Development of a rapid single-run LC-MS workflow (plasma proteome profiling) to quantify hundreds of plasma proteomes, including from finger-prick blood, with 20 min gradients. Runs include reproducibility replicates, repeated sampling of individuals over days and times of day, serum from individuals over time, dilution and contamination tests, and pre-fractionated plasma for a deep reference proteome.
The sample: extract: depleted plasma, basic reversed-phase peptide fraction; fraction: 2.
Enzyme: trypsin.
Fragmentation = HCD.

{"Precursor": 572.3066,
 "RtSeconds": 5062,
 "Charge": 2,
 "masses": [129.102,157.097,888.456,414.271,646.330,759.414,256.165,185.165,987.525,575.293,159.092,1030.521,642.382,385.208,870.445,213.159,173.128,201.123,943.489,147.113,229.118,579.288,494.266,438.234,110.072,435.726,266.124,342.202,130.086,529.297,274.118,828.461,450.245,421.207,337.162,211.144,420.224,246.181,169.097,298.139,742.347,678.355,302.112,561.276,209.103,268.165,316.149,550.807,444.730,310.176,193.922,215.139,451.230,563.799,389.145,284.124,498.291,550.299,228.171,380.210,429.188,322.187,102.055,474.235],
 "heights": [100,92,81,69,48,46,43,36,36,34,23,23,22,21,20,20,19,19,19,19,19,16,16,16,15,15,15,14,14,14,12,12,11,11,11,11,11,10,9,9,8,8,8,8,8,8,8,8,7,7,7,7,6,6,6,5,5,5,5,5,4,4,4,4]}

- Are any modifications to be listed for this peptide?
  Yes, as follows: carbamylation on the N-terminus.

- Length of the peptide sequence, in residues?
  Its length is 9 residues.

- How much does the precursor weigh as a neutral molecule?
  1142.599 Da. Working: subtract the proton mass 1.00728 from the m/z, then multiply by 2.

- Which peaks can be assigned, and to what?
  102.055: imm. E, 110.072: imm. H, 129.102: a1, 130.086: y1-NH3, 147.113: y1, 157.097: b1, 201.123: VE-CO internal, 209.103: AH internal, 228.171: a2, 229.118: VE internal, 256.165: b2, 266.124: HQ internal, 310.176: y2, 322.187: LAH internal, 337.162: AHQ internal, 342.202: VEL internal, 380.210: y6^2+, 385.208: b3, 420.224: y3-H2O, 421.207: y3-NH3, 429.188: HQY internal, 435.726: y7-H2O^2+, 438.234: y3, 444.730: y7^2+, 450.245: LAHQ internal, 451.230: ELAH internal, 494.266: y8^2+, 498.291: b4, 563.799: p-NH3^2+, 575.293: y4, 646.330: y5, 759.414: y6, 870.445: y7-H2O, 888.456: y7, 987.525: y8

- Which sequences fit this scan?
  (carb)-LVELAHQYK - highly likely

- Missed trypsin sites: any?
  None present.